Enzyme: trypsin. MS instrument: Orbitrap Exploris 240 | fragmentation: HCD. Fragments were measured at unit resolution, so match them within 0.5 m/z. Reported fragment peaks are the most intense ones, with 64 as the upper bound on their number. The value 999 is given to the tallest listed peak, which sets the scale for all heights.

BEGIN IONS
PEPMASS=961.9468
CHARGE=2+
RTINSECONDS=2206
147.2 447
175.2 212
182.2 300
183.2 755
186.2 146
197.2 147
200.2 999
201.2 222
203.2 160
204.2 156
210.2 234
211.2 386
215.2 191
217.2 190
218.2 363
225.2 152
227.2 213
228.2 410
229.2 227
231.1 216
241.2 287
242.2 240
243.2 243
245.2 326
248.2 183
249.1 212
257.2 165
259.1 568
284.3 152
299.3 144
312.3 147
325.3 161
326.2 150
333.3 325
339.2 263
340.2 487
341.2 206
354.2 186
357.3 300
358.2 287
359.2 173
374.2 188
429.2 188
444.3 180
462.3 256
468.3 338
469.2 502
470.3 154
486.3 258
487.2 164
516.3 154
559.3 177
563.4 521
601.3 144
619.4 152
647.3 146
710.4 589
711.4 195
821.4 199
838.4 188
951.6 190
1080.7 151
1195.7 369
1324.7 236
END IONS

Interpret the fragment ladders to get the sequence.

Precursor m/z 961.9468 at 2+ works out to 1921.879 Da neutral mass.

y series | from C-terminus | start H2O + H+ (19.018):
y1 147.2: +128.2 = K/Q
y2 218.2: +71.0 = A
y3 333.3: +115.1 = D
y4 462.3: +129.0 = E
y5 563.4: +101.1 = T
y6 710.4: +147.0 = F
y7 838.4: +128.0 = K/Q
y8 951.6: +113.2 = L/I
y9 1080.7: +129.1 = E
y10 1195.7: +115.0 = D
y11 1324.7: +129.0 = E
From the final y ion to the whole peptide (MH+): 598.2 = a gap of unknown composition

Reading the b ions from the N-terminus, with a proton (1.007) as the start:
b2 228.2: +227.2 = maybe A + R, or K/Q + V, or L/I + N; order not shown
b3 357.3: +129.1 = E
b4 486.3: +129.0 = E

Between the cleavages of b 486.3 and y 1324.7, by the precursor mass: 112.9 = L/I

These steps get as far as <gap 227.2>EELEDEL(K/Q)FTEDA(K/Q), leaving the gaps open. Leu and Ile weigh the same, so both are written L.

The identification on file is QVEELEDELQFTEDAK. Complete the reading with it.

QV weighs 227.127, for the gap of 227.2.
Peptide mass: 1921.879 Da (calculated).

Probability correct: 0.99
Fragment ions:
200.2  a2
710.4  y6
563.4  y5
469.2  b4-NH3
340.2  b3-NH3
147.2  y1
228.2  b2
211.2  b2-NH3
1195.7  y10
218.2  y2
468.3  b4-H2O
333.3  y3
357.3  b3
339.2  b3-H2O
486.3  b4
462.3  y4
1324.7  y11
210.2  b2-H2O
821.4  y7-NH3
951.6  y8
838.4  y7
444.3  y4-H2O
470.3  b4-NH3 13C
1080.7  y9